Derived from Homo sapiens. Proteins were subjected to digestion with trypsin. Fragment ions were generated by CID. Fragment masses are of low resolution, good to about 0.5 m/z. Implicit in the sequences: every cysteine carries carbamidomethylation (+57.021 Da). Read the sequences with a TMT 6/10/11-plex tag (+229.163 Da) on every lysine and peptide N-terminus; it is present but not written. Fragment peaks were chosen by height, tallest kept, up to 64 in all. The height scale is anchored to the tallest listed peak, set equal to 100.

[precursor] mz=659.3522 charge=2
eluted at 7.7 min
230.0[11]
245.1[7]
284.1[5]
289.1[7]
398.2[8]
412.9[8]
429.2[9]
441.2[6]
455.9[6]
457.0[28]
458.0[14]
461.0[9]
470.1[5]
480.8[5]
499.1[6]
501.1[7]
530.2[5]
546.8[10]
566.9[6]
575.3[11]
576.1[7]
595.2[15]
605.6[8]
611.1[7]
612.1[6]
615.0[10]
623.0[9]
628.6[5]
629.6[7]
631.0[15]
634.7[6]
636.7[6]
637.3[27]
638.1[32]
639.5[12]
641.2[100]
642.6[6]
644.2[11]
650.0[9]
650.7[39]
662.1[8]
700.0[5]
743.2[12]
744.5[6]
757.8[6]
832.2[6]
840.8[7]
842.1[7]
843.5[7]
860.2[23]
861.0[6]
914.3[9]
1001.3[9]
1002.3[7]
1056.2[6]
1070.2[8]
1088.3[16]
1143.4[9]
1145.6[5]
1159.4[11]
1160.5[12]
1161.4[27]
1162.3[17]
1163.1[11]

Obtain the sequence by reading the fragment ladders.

Precursor: m/z 659.3522; charge: 2+; neutral mass: 1316.690 Da.

y ladder from the C-terminus, baseline water + proton = 19.018:
y? 743.2: +724.2 = residues not identified by this step
y? 914.3: +171.1 = perhaps G + N (order unknown)
y? 1001.3: +87.0 = S
What remains between the final y ion and the whole peptide (MH+)? 316.4 = S with the terminal +229.16

The b ions, taken from the N-terminus, build up from a proton (1.007):
b? 461.0: +460.0 = perhaps A + C(+57.02), after taking off the terminal +229.16 (order unknown)
b? 575.3: +114.3 = N
b? 662.1: +86.8 = S
b? 860.2: +198.1 = perhaps P + T, or V + V (order unknown)
b? 1056.2: +196.0 = perhaps P + V (order unknown)
b? 1143.4: +87.2 = S
Mass difference, last b ion to MH+ minus H2O: 156.3 = R

Joining the ladders at b 461.0 and y 914.3: 56.6 = G

The steps fix SSGNS[198.1 Da][196.0 Da]SR, where a mass stands for residues that they leave open.

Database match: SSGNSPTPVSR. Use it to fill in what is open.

PT accounts for the 198.1 gap (calc. 198.100).
PV accounts for the 196.0 gap (calc. 196.121).
The peptide's calculated mass is 1316.689 Da.

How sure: very strong, 99%
Peak annotations:
* 743.2 = y7
* 429.2 = y8 2+
* 914.3 = y9
* 1001.3 = y10
* 501.1 = y10 2+
* 461.0 = b3
* 575.3 = b4
* 662.1 = b5
* 860.2 = b7
* 1056.2 = b9
* 1143.4 = b10
* 441.2 = y4-NH3
* 644.2 = b5-H2O
* 842.1 = b7-H2O
* 289.1 = a1
* 650.7 = precursor-H2O 2+
* 861.0 = b7 M+1
* 1002.3 = y10 M+1